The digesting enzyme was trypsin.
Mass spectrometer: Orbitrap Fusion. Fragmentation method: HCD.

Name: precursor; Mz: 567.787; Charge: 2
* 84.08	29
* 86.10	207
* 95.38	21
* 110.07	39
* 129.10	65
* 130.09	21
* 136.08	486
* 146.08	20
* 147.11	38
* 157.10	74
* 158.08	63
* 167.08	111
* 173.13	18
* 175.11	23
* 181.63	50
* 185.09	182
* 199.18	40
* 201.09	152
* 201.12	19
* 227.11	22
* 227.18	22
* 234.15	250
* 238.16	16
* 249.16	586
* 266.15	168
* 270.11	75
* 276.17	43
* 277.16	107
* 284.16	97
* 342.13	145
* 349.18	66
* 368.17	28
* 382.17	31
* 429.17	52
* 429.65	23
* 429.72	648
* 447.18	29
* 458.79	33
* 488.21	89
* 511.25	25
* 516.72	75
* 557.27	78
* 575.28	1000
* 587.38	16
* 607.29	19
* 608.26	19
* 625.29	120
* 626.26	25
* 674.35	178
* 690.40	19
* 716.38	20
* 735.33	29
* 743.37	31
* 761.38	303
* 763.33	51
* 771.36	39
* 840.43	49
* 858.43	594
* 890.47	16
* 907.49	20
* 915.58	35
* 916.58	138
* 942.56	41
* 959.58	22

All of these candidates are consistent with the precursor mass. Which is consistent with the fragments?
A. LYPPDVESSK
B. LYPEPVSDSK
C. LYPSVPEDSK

Option: C; peptide: LYPSVPEDSK. Tally of matched b and y ions: 7 for A, 8 for B and 10 for C.

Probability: 99%
Assignments:
147.11: y1 +K
234.15: y2 +S
349.18: y3 +D
575.28: y5 +PE
674.35: y6 +V
761.38: y7 +S
858.43: y8 +P
429.72: y8(2+)
511.25: y9(2+) +Y
277.16: b2 +LY
129.10: y1-H2O
130.09: y1-NH3
557.27: y5-H2O
743.37: y7-H2O
840.43: y8-H2O
249.16: a2
157.10: internal-PS-CO
167.08: internal-PS-H2O
185.09: internal-PS
227.11: internal-PE
266.15: internal-PSV-H2O
284.16: internal-PSV
342.13: internal-PED
429.17: internal-PEDS
625.29: internal-PSVPED
84.08: imm K-NH3
86.10: imm L/I
136.08: imm Y